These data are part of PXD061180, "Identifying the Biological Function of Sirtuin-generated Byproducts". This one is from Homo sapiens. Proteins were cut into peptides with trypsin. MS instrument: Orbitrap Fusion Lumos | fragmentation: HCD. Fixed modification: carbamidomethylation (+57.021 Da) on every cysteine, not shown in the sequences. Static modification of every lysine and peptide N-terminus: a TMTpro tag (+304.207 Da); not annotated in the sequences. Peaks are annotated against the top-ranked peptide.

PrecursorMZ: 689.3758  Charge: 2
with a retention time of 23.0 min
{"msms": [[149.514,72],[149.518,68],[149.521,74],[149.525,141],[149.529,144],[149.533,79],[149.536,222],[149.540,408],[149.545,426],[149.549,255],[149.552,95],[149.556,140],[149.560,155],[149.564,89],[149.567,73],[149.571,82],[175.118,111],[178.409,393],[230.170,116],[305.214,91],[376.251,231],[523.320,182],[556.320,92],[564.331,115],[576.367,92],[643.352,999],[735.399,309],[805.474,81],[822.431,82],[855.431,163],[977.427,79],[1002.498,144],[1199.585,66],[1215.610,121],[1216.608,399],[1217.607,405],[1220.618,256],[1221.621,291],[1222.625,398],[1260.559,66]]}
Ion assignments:
y1	175.118
y5	556.320
y6	643.352
y8	855.431
y9	1002.498
b1	376.251
b2	523.320
b4	735.399
b5	822.431
tag ion	305.214
Top candidate: AFPDSPGLNR (prob. 99%)
Mods: only the fixed ones
Precursor mass error: -0.2 ppm
Matched intensity: 31%
Cleavages seen: 5 of 9
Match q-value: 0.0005
Protein match: Sepiapterin reductase (SPR, P35270)
Position in protein: 141-150
Neutral mass: 1376.737 Da
Order not fixed by the main ion series: P3-D4, P6-N9